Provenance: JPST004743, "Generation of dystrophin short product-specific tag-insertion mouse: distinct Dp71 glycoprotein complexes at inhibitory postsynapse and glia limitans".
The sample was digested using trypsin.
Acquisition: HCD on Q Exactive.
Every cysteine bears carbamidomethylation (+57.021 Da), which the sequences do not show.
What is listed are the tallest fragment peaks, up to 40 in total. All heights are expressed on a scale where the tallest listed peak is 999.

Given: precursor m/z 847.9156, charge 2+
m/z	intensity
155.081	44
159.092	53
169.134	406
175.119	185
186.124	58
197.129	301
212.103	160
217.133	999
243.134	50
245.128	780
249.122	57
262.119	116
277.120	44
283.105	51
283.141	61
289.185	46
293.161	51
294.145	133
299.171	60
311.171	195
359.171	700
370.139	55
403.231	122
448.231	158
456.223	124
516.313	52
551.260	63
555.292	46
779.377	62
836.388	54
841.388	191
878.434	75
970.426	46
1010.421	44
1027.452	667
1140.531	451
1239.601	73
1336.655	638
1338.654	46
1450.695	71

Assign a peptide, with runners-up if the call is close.
PFNPVLGETYECIR (confidence 99%)

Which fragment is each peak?
internal PV-CO	169.134
y1	175.119
internal PV	197.129
internal NP	212.103
a2	217.133
b2	245.128
internal FN	262.119
internal NPV	311.171
b3	359.171
y3	448.231
b4	456.223
b5	555.292
y6	841.388
y7	970.426
y8-NH3	1010.421
y8	1027.452
y9	1140.531
y10	1239.601
y11	1336.655
y12	1450.695

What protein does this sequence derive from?
Oxysterol-binding protein-related protein 3 (Osbpl3, Q9DBS9), residues 572 to 585; the same sequence is also encoded elsewhere (other genes: 2).